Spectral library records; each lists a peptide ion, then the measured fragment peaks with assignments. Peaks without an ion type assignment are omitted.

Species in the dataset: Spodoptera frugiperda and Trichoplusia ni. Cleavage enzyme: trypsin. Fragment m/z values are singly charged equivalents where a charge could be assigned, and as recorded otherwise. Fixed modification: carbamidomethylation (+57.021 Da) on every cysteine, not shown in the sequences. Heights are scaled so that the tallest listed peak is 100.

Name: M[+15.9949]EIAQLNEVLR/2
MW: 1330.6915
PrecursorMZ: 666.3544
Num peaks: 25
175.119 6 y1
185.165 5 internal VL-CO
213.087 6 b2-CH4SO
213.161 2 internal VL
249.091 15 a2
259.075 9 b2-H2O
277.086 30 b2
288.204 2 y2
313.186 1 internal IAQ
326.171 7 b3-CH4SO
362.173 3 a3
372.162 2 b3-H2O
387.272 3 y3
390.169 30 b3
461.206 2 b4
516.315 2 y4
630.357 17 y5
634.355 2 precursor-CH4SO++
743.442 25 y6
854.480 5 y7-NH3
871.500 38 y7
925.515 3 y8-NH3
942.539 100 y8
1055.625 44 y9
1184.659 6 y10
Match confidence: very strong, 99%

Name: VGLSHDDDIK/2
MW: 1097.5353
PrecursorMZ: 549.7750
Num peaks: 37
110.072 45 Imm-H
129.102 83 a2
130.086 57 y1-NH3
143.118 15 internal GL-CO
147.113 100 y1
157.097 17 b2
171.113 6 internal GL
183.113 6 internal LS-H2O
197.104 5 internal SH-CO
201.123 15 internal LS
225.098 24 internal SH
242.186 12 a3
253.093 12 internal HD
258.145 6 internal GLS
260.197 95 y2
270.181 5 b3
340.126 10 internal SHD
346.088 8 internal DDD
368.120 7 internal HDD
375.224 6 y3
395.205 5 internal GLSH
455.152 9 internal SHDD
466.278 8 a5
483.147 43 internal HDDD
490.251 9 y4
494.275 5 b5
605.277 18 y5
609.298 6 b6
724.326 9 b7
742.336 29 y6
811.356 5 y7-H2O
821.340 7 b8-H2O
829.368 42 y7
839.352 35 b8
942.455 5 y8
999.474 22 y9
1098.538 10 precursor
Match confidence: very strong, 99%

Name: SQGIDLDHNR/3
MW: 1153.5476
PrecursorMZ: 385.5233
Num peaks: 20
143.118 59 internal GI-CO
158.092 6 y1-NH3
171.113 14 internal GI
175.119 21 y1
201.123 43 internal ID-CO
213.614 6 y3++
216.098 14 b2
229.118 22 internal ID
271.128 6 y4++
286.140 11 internal GID
289.162 22 y2
368.193 12 b4-H2O
369.179 4 b4-NH3
409.198 5 y3-NH3
426.220 72 y3
483.220 4 b5-H2O
525.757 4 y9-NH3++
541.247 48 y4
654.334 28 y5
769.358 100 y6
Match confidence: very strong, 99%

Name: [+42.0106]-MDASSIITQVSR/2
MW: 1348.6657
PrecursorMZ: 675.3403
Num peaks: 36
146.064 8 a1
159.077 5 internal AS
174.059 20 b1
175.119 6 y1
187.072 5 internal DA
215.140 2 internal IT
230.114 1 internal TQ
245.124 1 y2-NH3
256.093 7 internal DAS-H2O
262.151 12 y2
274.104 4 internal DAS
289.086 58 b2
332.128 15 a3
343.202 1 y6-H2O++
344.194 2 y3-NH3
360.123 54 b3
361.219 10 y3
419.161 1 a4
429.144 12 b4-H2O
447.155 9 b4
489.278 15 y4
516.177 17 b5-H2O
534.187 1 b5
573.300 2 y5-NH3
590.327 54 y5
629.260 15 b6-H2O
647.270 1 b6
685.401 2 y6-H2O
703.411 100 y6
816.495 42 y7
903.527 67 y8
972.547 6 y9-H2O
990.559 75 y9
1061.598 13 y10
1158.609 2 y11-H2O
1176.622 17 y11
Match confidence: very strong, 99%

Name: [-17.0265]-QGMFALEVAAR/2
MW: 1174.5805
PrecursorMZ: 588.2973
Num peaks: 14
120.081 75 Imm-F
175.119 22 y1
219.113 4 internal FA
246.157 7 y2
300.102 21 b3
317.193 24 y3
416.262 45 y4
419.174 38 a4
447.170 48 b4
518.206 31 b5
545.306 80 y5
658.391 100 y6
729.428 85 y7
876.498 7 y8
Match confidence: very strong, 99%

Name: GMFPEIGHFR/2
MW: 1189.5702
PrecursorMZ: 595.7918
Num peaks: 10
120.081 25 Imm-F
189.070 6 b2
199.109 3 internal PE-CO
227.103 12 internal PE
501.761 6 y8++
516.267 6 y4
629.350 19 y5
758.402 12 y6
855.448 100 y7
1002.509 5 y8
Match confidence: very strong, 99%